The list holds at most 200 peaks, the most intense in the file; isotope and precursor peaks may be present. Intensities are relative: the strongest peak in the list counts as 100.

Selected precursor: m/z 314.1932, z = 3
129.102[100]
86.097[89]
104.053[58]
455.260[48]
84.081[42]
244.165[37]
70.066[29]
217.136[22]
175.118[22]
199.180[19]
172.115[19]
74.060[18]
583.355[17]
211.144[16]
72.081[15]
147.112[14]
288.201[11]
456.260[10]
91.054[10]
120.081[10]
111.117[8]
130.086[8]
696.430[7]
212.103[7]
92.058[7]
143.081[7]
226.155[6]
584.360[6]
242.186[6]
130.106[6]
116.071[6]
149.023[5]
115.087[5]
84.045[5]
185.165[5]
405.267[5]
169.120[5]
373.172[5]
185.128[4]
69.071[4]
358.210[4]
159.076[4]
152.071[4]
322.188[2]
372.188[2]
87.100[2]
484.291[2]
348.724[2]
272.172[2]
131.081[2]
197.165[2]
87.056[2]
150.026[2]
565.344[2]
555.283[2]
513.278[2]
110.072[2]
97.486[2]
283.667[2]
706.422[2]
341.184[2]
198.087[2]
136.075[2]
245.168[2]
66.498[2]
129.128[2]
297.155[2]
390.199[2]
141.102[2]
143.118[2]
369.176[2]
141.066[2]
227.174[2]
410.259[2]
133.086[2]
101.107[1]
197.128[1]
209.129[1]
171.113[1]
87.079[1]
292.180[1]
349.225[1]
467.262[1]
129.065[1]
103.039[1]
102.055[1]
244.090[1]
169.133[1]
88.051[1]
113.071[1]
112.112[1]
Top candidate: MLLKPNPK - high, 99%
PTMs: none; Formula: C43H77N11O10S; Cleavages seen: 7 of 7; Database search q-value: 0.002; Source protein: Acyl-CoA desaturase 1 (OLE1, P21147); Residues: 226-233; Neutral mass: 939.558 Da; Peptide ends: one end was not made by the enzyme; Stretches of unproven order: none
Peak identities: {"129.102": "y1-H2O+", "86.097": "L/I immonium", "104.053": "M immonium", "455.260": "y4+", "84.081": "K-NH3 immonium", "244.165": "y2+", "70.066": "P immonium", "217.136": "a2+", "199.180": "internal LL-CO", "74.060": "y1++", "583.355": "b5+", "147.112": "y1+", "456.260": "y4+ 13C", "130.086": "y1-NH3+", "696.430": "y6+", "212.103": "internal PN", "226.155": "y2-H2O+", "584.360": "b5+ 13C", "242.186": "internal LK", "130.106": "y1-H2O+ 13C", "405.267": "y7++", "358.210": "b3+", "87.100": "L/I immonium 13C", "348.724": "y6++", "87.056": "N immonium", "565.344": "b5-H2O+", "283.667": "b5-NH3++", "341.184": "y3-NH3+", "245.168": "y2+ 13C", "227.174": "internal LL", "101.107": "K immonium", "292.180": "b5++", "349.225": "y6++ 13C"}

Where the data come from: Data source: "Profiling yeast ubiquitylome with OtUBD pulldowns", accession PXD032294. Sample: Saccharomyces cerevisiae. The sample: material: whole cell lysate, affinity pulldown eluate; medium: YPD; time: mid-exponential phase. Protein digestion was performed with trypsin. The peptides were measured on Q Exactive.